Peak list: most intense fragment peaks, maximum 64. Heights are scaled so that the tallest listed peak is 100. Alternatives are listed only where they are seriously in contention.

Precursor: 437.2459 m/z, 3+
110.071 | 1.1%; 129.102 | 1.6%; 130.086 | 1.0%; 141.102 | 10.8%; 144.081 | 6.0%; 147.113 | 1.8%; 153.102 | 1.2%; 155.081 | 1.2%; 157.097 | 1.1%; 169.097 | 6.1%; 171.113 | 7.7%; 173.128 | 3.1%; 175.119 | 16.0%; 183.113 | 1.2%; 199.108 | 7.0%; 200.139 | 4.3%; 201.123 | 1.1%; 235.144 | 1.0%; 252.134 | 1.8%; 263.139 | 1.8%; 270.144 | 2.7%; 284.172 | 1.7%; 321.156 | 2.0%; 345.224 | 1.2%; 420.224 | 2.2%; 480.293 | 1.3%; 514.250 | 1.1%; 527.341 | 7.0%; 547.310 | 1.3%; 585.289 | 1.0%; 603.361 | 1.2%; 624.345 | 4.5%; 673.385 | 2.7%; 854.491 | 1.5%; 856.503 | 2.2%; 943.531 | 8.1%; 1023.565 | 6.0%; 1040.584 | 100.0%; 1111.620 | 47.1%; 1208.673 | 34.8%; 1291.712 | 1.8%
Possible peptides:
1. TPAPSTIDRPVR (confidence 99%)
Monoisotopic mass: 1308.7150 Da; Error: +0.7 ppm; Share of listed intensity explained: 84%; Bonds covered: 7 of 11; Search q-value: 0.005; Source protein: DNA ligase 1-like (LOC104223389, A0A1U7W3E8); Neutral mass: 1308.716 Da; Residues whose order the peaks leave open: T6-D8, R9-V11
Assigned peaks: 141.10 internal PA-28, 169.10 internal PA, 171.11 a2, 175.12 y1, 199.11 b2, 252.13 b3-18, 270.14 b3, 514.25 internal PSTID, 527.34 y4, 547.31 y10-18^2, 856.50 y7, 943.53 y8, 1023.57 y9-17, 1040.58 y9, 1111.62 y10, 1208.67 y11

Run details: The sample was taken from Nicotiana benthamiana. Formaldehyde-fixed leaves; FANS then FAPS of CoilinA-GFP particles, ultracentrifugation; or TurboID biotin labelling with streptavidin enrichment. SDS-PAGE in-gel digestion, C18 StageTips; nanoLC-MS/MS on Exploris 480 (top20 HCD) or Q Exactive HF (top7). Enzyme: trypsin. Fragment m/z values are singly charged equivalents where a charge could be assigned, and as recorded otherwise.